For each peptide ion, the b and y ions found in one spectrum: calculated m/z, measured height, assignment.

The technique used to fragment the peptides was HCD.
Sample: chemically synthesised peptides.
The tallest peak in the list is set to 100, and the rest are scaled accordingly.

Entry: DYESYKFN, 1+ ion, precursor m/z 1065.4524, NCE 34
133.061 3 y1
279.098 100 b2
280.129 15 y2
408.140 70 b3
408.224 61 y3
495.172 44 b4
571.287 10 y4
658.235 3 b5
786.330 2 b6
787.362 1 y6
933.399 22 b7
950.425 2 y7

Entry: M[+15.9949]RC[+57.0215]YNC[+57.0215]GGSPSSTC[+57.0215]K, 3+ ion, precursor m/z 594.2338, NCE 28
147.113 2 y1
304.144 1 b2
307.143 6 y2
340.158 55 y6(2+)
371.144 20 b5(2+)
383.674 6 y7(2+)
408.191 4 y3
451.159 17 b6(2+)
464.174 3 b3
479.670 6 b7(2+)
495.223 8 y4
508.181 5 b8(2+)
551.697 9 b9(2+)
582.255 16 y5
627.238 12 b4
679.308 100 y6
741.281 25 b5
766.340 14 y7
823.361 21 y8
880.383 31 y9
901.311 5 b6
958.333 4 b7
1015.354 5 b8
1040.414 7 y10
1102.386 12 b9

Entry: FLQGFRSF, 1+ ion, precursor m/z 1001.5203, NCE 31
253.118 4 y2
261.160 10 b2
389.218 13 b3
409.219 9 y3
446.240 14 b4
556.288 5 y4
593.308 7 b5
613.309 8 y5
741.368 6 y6
749.409 41 b6
836.441 14 b7
854.452 100 y7

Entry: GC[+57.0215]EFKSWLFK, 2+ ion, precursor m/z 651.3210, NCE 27
147.113 69 y1
218.059 74 b2
294.181 100 y2
347.102 58 b3
404.739 1 y6(2+)
407.265 18 y3
448.192 2 b7(2+)
478.274 8 y7(2+)
494.170 19 b4
504.734 2 b8(2+)
542.795 21 y8(2+)
578.268 1 b9(2+)
593.345 14 y4
622.265 10 b5
622.810 34 y9(2+)
680.377 58 y5
709.297 9 b6
808.472 42 y6
895.377 18 b7
955.540 56 y7
1008.461 53 b8
1084.583 51 y8
1155.529 27 b9

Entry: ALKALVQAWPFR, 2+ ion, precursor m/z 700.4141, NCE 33
175.119 17 y1
185.128 9 b2
313.223 17 b3
322.187 3 y2
384.261 50 b4
419.240 43 y3
497.345 21 b5
596.413 12 b6
605.319 25 y4
608.353 50 y10(2+)
664.896 4 y11(2+)
676.357 32 y5
724.472 5 b7
795.509 4 b8
804.415 64 y6
903.484 78 y7
981.588 4 b9
1016.568 76 y8
1087.605 100 y9
1215.700 16 y10

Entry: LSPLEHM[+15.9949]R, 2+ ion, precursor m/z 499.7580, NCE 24
201.123 5 b2
399.700 100 y6(2+)
443.216 13 y7(2+)
459.213 3 y3
588.256 4 y4
701.340 2 y5
798.393 10 y6